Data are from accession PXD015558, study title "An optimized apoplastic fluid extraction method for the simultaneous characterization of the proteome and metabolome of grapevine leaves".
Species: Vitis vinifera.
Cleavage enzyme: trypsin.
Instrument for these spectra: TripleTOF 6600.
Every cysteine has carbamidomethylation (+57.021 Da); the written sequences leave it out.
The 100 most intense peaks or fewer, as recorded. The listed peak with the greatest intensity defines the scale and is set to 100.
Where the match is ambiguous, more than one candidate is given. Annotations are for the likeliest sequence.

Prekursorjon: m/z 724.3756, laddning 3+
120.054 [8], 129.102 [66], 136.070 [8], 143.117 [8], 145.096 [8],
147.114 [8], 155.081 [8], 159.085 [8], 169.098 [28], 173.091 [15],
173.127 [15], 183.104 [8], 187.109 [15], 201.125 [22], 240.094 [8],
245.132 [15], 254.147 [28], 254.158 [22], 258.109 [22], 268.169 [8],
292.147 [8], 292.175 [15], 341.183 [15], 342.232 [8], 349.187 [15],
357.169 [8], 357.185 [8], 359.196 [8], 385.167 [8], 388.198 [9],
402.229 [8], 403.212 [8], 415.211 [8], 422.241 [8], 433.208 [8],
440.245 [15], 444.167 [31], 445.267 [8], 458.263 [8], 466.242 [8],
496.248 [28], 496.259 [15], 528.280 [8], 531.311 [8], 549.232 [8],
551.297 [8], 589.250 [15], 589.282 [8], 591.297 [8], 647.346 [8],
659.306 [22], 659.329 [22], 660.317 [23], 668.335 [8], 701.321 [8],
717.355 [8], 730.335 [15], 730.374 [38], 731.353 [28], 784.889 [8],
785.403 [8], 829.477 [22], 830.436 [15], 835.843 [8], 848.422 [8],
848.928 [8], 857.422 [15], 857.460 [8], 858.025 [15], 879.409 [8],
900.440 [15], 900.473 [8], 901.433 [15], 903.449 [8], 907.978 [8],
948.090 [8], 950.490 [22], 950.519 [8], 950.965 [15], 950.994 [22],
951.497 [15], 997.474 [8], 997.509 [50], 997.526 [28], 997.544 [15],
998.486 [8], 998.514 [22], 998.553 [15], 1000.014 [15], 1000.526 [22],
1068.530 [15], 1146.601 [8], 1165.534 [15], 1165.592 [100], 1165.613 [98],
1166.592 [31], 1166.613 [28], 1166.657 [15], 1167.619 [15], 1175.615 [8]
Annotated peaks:
145.10  a2
155.08  b2-H2O
173.09  b2
245.13  y2-NH3
254.15  b3-H2O
268.17  PAV internal
341.18  b4-H2O
349.19  y3
357.17  y6-NH3^2
359.20  b4
415.21  y7^2
440.25  b5-H2O
458.26  b5
496.25  y4
647.35  y12^2
659.31  y5
730.34  y6
848.42  y15-H2O^2
848.93  y15-H2O^2 M+1
857.42  y15^2
900.47  y8
903.45  b17-NH3^2
950.49  y17^2
950.99  y17^2 M+1
951.50  y17^2 M+2
997.51  y9
1000.01  y18^2
1000.53  y18^2 M+1
1068.53  y10
1165.59  y11
1166.59  y11 M+1
1166.61  y11 M+1
1167.62  y11 M+2
First choice: ATVSVEQYKPAPAVAYFSSR
How sure: 0.99
Could also be: none
Elemental formula: C99H151N25O30
Calculated mass: 2170.1059 Da
Share of listed intensity explained: 38%
Backbone bonds with an ion: 14 of 19
Neutral mass: 2170.105 Da
Termini: one end was not made by the enzyme
Order not shown by the fragments: A1-T2, E6-Y8, S18-R20